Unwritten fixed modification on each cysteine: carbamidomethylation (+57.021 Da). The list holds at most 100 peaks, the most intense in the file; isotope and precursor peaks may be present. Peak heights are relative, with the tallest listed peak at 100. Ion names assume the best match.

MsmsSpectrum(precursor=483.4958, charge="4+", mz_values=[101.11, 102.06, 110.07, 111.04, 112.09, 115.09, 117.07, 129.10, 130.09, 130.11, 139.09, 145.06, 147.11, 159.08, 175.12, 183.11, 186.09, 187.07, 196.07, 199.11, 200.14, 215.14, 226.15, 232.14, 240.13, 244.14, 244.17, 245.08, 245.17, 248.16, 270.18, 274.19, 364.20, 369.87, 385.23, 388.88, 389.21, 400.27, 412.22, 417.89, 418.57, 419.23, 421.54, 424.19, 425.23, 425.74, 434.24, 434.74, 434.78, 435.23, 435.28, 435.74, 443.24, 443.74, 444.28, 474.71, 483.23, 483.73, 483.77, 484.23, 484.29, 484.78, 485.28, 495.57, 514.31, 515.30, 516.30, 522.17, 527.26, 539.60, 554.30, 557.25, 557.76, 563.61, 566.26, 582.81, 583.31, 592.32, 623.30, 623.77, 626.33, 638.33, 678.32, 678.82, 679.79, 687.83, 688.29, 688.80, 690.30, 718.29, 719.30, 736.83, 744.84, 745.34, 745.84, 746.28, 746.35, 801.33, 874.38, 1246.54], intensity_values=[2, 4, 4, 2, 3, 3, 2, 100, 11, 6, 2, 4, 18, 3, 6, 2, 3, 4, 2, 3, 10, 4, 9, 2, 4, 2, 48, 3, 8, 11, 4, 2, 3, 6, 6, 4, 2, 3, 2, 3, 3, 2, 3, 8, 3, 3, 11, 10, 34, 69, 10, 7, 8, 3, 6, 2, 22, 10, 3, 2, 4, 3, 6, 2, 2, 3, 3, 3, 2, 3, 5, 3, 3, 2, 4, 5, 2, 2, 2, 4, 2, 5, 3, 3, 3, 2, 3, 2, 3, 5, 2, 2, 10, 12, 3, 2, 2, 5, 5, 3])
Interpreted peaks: 101.11 [a1] | 175.12 [y1] | 240.13 [b2-H2O] | 435.23 [b7-H2O++] | 638.33 [b11-H3PO4++]
Interpretation: KERQTPFTAS[Phospho]FLRNR, unlikely; alternatively KERQTPFT[Phospho]ASFLRNR, unlikely; alternatively DQT[Phospho]KAQAAAPASVPAQAPK picked at isotope +1, unlikely
Measured neutral mass: 1929.954 Da

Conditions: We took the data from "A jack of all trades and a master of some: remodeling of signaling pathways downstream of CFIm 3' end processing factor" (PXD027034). The origin of the sample is Homo sapiens. Spectra were acquired on Q Exactive HF. Fragment masses are of low resolution, good to about 0.5 m/z.